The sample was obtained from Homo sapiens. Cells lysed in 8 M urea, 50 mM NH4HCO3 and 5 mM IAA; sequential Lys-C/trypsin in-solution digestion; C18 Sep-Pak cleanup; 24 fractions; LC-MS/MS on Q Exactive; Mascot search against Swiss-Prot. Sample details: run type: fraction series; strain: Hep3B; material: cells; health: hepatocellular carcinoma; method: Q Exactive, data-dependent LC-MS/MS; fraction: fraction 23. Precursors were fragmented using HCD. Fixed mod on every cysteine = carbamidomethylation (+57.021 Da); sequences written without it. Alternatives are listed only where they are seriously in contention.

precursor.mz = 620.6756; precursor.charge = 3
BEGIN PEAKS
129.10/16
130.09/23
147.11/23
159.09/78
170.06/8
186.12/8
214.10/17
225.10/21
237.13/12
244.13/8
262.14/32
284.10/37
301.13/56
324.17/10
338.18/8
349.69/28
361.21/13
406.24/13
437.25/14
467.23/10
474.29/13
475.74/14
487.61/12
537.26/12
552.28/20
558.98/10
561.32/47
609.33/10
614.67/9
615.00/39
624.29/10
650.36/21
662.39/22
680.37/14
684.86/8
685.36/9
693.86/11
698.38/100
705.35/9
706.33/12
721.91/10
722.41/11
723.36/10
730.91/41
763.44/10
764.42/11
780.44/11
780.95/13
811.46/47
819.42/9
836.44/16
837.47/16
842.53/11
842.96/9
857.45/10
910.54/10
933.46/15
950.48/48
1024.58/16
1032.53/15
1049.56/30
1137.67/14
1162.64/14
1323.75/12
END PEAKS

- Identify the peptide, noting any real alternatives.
  WNVHSVLNVLHSLVDK (almost certain, 99%)

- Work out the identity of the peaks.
  y6+ at 698.38 | imm(W) at 159.09 | b2+ at 301.13 | b8+ at 950.48 | y5+ at 561.32 | y7+ at 811.46 | y13++ at 730.91 | parent-NH3+++ at 615.00 | b2-NH3+ at 284.10 | y2+ at 262.14 | b9+ at 1049.56 | y6++ at 349.69 | y1-NH3+ at 130.09 | y1+ at 147.11 | y12++ at 662.39 | internal-HS at 225.10 | b11++ at 650.36 | b7+ at 836.44 | y15++ at 837.47 | y1-H2O+ at 129.10 | y9+ at 1024.58 | b8-NH3+ at 933.46 | b9-NH3+ at 1032.53 | y6-H2O+ at 680.37 | y10+ at 1137.67 | internal-HSVL at 437.25 | b8++ at 475.74 | b10+ at 1162.64 | y4+ at 474.29 | y3+ at 361.21 | y7++ at 406.24 | y12+ at 1323.75 | b4+ at 537.26 | internal-VH at 237.13 | y13+++ at 487.61 | b6-NH3+ at 706.33 | y13-NH3++ at 722.41 | b12++ at 693.86 | y14++ at 780.44 | y8+ at 910.54 | internal-VHS at 324.17 | b5+ at 624.29 | b15++ at 857.45 | y13-H2O++ at 721.91 | b6+ at 723.36 | b8-NH3++ at 467.23 | b7-NH3+ at 819.42 | b6-H2O+ at 705.35 | b12-NH3++ at 685.36 | parent-H2O+++ at 614.67 | y2-H2O+ at 244.13 | b12-H2O++ at 684.86 | internal-LHS at 338.18